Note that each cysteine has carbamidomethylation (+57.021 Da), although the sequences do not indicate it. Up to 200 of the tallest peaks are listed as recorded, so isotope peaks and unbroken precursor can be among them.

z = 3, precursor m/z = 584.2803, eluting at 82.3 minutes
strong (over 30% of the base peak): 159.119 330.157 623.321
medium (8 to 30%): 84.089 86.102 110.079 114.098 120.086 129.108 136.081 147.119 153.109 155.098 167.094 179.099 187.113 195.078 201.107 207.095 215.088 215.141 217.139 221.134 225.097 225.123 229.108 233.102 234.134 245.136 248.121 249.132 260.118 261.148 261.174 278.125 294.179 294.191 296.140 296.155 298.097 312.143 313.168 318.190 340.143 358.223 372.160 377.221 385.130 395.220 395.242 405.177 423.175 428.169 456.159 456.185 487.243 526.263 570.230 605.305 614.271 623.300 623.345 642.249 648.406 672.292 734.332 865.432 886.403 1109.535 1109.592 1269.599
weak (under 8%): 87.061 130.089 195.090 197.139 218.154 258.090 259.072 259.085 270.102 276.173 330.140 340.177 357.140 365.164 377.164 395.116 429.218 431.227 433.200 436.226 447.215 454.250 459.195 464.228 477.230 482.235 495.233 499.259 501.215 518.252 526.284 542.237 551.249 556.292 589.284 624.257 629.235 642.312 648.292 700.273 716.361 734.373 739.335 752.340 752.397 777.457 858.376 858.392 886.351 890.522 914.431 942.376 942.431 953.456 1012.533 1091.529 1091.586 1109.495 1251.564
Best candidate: SVASHCPFLEPMTFK
Match confidence: secure
Mods: only the fixed ones; Theoretical neutral mass: 1749.8218 Da; Mass error: -1.6 ppm; Bonds covered: 10 of 14; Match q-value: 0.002; Neutral mass: 1749.819 Da; Cleavage: one end was not made by the enzyme
Peak assignments: 294.179 -> y2, 395.220 -> y3, 526.263 -> y4, 623.321 -> y5, 752.340 -> y6, 865.432 -> y7, 1012.533 -> y8, 1109.592 -> y9, 1269.599 -> y10, 187.113 -> b2, 482.235 -> b5, 642.249 -> b6, 739.335 -> b7, 886.403 -> b8, 130.089 -> y1-NH3, 276.173 -> y2-H2O, 377.221 -> y3-H2O, 605.305 -> y5-H2O, 734.332 -> y6-H2O, 1091.529 -> y9-H2O, 1251.564 -> y10-H2O, 464.228 -> b5-H2O, 624.257 -> b6-H2O, 614.271 -> a6, 858.392 -> a8

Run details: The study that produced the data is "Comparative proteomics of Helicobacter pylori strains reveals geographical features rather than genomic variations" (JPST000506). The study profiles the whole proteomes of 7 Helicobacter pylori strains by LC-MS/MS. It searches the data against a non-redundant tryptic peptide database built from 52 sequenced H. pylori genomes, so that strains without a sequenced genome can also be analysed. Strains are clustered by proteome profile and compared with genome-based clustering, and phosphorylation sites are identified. Recorded for this sample: organism: Helicobacter pylori. The sample was digested using trypsin.